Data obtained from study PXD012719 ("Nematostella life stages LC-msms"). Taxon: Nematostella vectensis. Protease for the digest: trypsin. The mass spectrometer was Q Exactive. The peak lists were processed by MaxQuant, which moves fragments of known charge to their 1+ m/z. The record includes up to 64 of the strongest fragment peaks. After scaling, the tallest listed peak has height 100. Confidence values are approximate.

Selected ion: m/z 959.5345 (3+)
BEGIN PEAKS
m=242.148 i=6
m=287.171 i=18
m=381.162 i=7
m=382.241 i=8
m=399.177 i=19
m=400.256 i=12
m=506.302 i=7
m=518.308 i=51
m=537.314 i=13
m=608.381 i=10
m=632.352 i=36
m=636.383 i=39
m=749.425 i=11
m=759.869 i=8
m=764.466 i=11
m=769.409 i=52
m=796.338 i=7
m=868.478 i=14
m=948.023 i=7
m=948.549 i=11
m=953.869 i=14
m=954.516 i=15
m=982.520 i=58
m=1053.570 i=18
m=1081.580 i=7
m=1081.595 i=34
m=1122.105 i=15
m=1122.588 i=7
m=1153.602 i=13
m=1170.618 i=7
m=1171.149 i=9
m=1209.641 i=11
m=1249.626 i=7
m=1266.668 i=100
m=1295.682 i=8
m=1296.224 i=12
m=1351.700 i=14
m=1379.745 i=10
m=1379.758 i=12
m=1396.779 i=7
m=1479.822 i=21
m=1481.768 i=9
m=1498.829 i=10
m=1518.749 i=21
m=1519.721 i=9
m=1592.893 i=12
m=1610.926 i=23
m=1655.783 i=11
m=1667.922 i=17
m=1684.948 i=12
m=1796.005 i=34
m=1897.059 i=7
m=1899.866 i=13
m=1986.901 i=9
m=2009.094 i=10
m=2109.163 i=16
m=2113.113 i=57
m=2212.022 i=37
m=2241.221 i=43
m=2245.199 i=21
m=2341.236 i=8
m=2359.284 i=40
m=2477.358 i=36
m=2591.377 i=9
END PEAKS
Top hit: (+57.02)-TKLHVKPSISTFTLGQVNVHNPFVR (confidence 60%); else TK(+57.02)LHVKPSISTFTLGQVNVHNPFVR (confidence 15%); else something else (confidence 25%)
Precursor neutral mass: 2875.582 Da
Peak labels (first sequence): b2 = 287.171 | b3-18 = 382.241 | b3 = 400.256 | y4 = 518.308 | b4 = 537.314 | y5 = 632.352 | b5 = 636.383 | b13^2 = 749.425 | y6 = 769.409 | y7 = 868.478 | b8 = 948.549 | parent-17^3 = 953.869 | y8 = 982.520 | y9 = 1081.595 | b21-18^2 = 1171.149 | y10 = 1209.641 | y11 = 1266.668 | y12 = 1379.758 | b12 = 1396.779 | b13-18 = 1479.822 | b14 = 1610.926 | b16 = 1796.005 | b18 = 2009.094 | y19 = 2113.113 | y20 = 2241.221 | b21 = 2359.284 | y22 = 2477.358